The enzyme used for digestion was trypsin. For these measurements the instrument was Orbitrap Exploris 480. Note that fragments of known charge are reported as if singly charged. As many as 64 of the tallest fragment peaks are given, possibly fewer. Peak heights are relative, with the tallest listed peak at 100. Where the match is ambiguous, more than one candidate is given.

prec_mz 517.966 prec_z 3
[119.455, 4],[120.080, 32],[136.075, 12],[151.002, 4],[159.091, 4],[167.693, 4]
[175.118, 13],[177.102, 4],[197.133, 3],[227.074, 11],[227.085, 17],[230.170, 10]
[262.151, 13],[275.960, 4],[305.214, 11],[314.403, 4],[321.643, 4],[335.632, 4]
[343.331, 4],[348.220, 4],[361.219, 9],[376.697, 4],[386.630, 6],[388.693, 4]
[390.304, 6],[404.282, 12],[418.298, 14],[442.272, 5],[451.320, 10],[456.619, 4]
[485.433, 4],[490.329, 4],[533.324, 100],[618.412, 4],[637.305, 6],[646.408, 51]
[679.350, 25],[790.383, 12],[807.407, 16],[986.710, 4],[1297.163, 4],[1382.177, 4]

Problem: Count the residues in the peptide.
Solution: A total of 11 residues.

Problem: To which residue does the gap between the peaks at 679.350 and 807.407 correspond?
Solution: The two peaks differ by 128.057; this matches glutamine (Q), residue mass 128.059.

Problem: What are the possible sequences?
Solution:
* [TMTpro]-IDIVQGNFVSR: 99%

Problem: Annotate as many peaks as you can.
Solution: 175.118: y1, 262.151: y2, 361.219: y3, 679.350: y6, 807.407: y7, 418.298: b1, 533.324: b2, 646.408: b3, 790.383: y7-NH3, 390.304: a1, 618.412: a3, 120.080: imm. F, 305.214: intact tag

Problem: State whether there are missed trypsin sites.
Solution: No.

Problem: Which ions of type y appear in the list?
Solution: y1, y2, y3, y6 and y7.

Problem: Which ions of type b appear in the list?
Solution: b1, b2 and b3.